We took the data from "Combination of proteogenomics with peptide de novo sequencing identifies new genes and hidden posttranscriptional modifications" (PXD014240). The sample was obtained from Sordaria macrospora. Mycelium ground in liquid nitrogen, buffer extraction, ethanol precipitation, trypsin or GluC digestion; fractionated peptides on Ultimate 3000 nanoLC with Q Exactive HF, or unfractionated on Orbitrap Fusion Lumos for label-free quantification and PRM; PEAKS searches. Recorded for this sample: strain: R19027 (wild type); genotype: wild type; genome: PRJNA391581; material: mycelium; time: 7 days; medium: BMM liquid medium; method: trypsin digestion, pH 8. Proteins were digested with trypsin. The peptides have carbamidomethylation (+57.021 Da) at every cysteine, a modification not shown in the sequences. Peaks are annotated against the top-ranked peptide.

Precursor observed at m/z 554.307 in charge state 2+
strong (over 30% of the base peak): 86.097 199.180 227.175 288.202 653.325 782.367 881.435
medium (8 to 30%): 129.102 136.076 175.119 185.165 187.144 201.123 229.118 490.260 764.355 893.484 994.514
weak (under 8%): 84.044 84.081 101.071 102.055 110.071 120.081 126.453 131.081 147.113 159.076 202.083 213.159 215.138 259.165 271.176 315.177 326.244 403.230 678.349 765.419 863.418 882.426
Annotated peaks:
- 175.119: y1 +R
- 288.202: y2 +I
- 403.230: y3 +D
- 490.260: y4 +S
- 653.325: y5 +Y
- 782.367: y6 +E
- 881.435: y7 +V
- 994.514: y8 +L
- 227.175: b2 +LL
- 326.244: b3 +V
- 271.176: y2-NH3
- 764.355: y6-H2O
- 863.418: y7-H2O
- 199.180: a2
- 185.165: int(LV-CO)
- 201.123: int(VE-CO)
- 213.159: int(LV)
- 229.118: int(VE)
- 84.044: immonium E-H2O
- 86.097: immonium L/I
- 102.055: immonium E
- 136.076: immonium Y
First choice: LLVEYSDIR 99%
Formula: C50H82N12O16
Explained intensity: 88%
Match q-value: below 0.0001
Source protein: Glucanase (SMACR_05052, A0A8S8ZRJ7)
Order taken from the database: none